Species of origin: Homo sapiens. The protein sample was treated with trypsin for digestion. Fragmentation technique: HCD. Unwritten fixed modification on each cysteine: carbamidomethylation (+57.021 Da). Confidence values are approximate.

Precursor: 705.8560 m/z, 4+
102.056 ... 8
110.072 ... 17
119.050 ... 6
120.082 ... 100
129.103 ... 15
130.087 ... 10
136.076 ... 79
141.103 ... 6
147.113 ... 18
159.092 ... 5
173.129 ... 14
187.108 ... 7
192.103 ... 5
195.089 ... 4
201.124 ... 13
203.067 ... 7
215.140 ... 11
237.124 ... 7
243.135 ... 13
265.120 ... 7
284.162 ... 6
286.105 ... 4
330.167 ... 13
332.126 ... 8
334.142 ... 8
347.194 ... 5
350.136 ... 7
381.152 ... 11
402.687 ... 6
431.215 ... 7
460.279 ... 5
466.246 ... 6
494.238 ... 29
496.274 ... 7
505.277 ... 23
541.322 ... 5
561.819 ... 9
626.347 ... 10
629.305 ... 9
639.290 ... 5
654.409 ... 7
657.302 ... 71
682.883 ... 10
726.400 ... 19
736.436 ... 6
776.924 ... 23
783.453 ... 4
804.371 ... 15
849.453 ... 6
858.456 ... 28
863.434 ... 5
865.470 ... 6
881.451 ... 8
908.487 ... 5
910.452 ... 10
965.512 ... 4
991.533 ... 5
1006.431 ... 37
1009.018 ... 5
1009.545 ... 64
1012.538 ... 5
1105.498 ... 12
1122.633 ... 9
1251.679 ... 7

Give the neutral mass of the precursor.
Applying (m/z − 1.00728) × 4 yields 2819.395 Da.

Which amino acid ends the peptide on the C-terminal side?
It is lysine (K).

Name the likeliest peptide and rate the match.
#1 HGGELYFSDVYTSLELPEEIRTHK (confidence 99%)

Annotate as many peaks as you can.
147.113 -> y1 | 541.322 -> y4 | 654.409 -> y5 | 783.453 -> y6 | 1009.545 -> y8 | 505.277 -> y8++ | 1122.633 -> y9 | 561.819 -> y9++ | 1251.679 -> y10 | 626.347 -> y10++ | 682.883 -> y11++ | 726.400 -> y12++ | 776.924 -> y13++ | 858.456 -> y14++ | 965.512 -> y16++ | 1009.018 -> y17++ | 195.089 -> b2 | 381.152 -> b4 | 494.238 -> b5 | 657.302 -> b6 | 804.371 -> b7 | 402.687 -> b7++ | 1006.431 -> b9 | 1105.498 -> b10 | 129.103 -> y1-H2O | 130.087 -> y1-NH3 | 991.533 -> y8-H2O | 496.274 -> y8-H2O++ | 849.453 -> y14-H2O++ | 639.290 -> b6-H2O | 466.246 -> a5 | 629.305 -> a6 | 173.129 -> int SL-CO | 201.124 -> int SL | 203.067 -> int SD | 215.140 -> int EL-CO | 237.124 -> int YT-CO | 243.135 -> int EL | 265.120 -> int YT | 330.167 -> int SLE | 332.126 -> int FSD-H2O | 350.136 -> int FSD | 431.215 -> int TSLE | 102.056 -> immonium E | 110.072 -> immonium H | 120.082 -> immonium F | 136.076 -> immonium Y